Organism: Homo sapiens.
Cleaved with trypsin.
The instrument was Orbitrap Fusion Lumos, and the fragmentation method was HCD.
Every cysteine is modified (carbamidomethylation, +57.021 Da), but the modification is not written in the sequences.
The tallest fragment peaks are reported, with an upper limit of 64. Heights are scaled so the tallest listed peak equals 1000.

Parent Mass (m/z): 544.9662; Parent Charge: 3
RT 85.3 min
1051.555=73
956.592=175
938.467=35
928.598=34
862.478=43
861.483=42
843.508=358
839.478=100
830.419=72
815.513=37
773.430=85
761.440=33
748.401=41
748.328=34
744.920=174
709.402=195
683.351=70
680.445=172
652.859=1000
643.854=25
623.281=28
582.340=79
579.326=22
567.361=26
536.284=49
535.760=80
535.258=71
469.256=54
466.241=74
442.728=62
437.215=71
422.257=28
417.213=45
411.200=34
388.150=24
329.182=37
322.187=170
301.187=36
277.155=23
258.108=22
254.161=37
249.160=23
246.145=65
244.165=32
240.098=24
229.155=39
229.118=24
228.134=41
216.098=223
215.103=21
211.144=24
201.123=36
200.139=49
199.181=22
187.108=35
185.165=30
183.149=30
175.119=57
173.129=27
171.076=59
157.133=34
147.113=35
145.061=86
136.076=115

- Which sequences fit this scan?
  #1 SGALPRPDGSIIFFR	99%

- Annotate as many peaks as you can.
  - y_1+, 175.119
- y_2+, 322.187
- y_3+, 469.256
- y_7+, 839.478
- y_11++, 652.859
- y_12++, 709.402
- y_13++, 744.920
- y_14++, 773.430
- b_2+, 145.061
- b_3+, 216.098
- b_4+, 329.182
- b_6+, 582.340
- b_10+, 938.467
- b_11+, 1051.555
- y_11-H2O++, 643.854
- b_9-H2O++, 417.213
- a_4+, 301.187
- SI-CO internal, 173.129
- LP-CO internal, 183.149
- SI internal, 201.123
- LP internal, 211.144
- PR internal, 254.161
- PRPD internal, 466.241

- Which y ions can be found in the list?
  y1, y2, y3, y7, y11, y12, y13 and y14.

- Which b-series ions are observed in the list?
  b2, b3, b4, b6, b10 and b11.

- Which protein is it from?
  Matrix metalloproteinase-28 (MMP28, Q9H239), residues 467 to 481.